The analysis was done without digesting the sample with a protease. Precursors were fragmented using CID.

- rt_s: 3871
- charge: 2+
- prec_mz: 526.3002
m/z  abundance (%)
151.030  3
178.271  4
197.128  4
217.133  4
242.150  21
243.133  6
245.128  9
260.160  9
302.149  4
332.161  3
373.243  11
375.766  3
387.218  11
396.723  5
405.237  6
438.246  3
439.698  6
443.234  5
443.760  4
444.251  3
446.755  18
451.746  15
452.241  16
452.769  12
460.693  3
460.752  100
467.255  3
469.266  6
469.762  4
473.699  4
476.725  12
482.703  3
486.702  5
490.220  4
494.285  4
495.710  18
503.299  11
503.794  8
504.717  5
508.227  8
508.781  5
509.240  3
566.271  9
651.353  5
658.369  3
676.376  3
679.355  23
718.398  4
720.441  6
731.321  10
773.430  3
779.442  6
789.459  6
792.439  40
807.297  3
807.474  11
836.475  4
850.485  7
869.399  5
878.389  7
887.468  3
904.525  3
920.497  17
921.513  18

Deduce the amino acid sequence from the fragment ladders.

The neutral mass is 1050.586 Da for the 2+ precursor at m/z 526.3002.

Beginning at water plus a proton (19.018), read the y ions from the C-terminus:
y2 260.160: +241.142 = a gap consistent with L/I + Q
y3 373.243: +113.083 = L/I
y(n) 720.441: +347.198 = a gap (residues unknown)
y(n) 807.474: +87.033 = S
y(n) 904.525: +97.051 = P
Remainder from the last y ion to MH+: 147.07 = F

Reading from the N-terminal end, the b series starts at a proton (1.007):
b2 245.128: +244.121 = a gap consistent with F + P, or L/I + M
b3 332.161: +87.033 = S
b5 566.271: +234.110 = a gap consistent with A + Y, or F + S, or H + P
b6 679.355: +113.084 = L/I
b7 792.439: +113.084 = L/I
b8 920.497: +128.058 = Q
Final b -> MH+ less water: 113.09 = L/I

From these steps alone: FPS(234.110 Da)LLQL. Leu and Ile weigh the same, so both are written L.

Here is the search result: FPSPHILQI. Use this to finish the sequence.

234.110: PH, 234.112 by calculation
The peptide's calculated mass is 1050.586 Da.

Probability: 0.99
Peak labels:
ion	m/z
y2	260.160
y3	373.243
y6	720.441
y7	807.474
y8	904.525
y8(2+)	452.769
b2	245.128
b3	332.161
b5	566.271
b6	679.355
b7	792.439
b7(2+)	396.723
b8	920.497
b8(2+)	460.752
y2-18	242.150
y2-17	243.133
y7-18	789.459
y8-18(2+)	443.760
y8-17(2+)	444.251
b8-18(2+)	451.746
b8-17(2+)	452.241
a2	217.133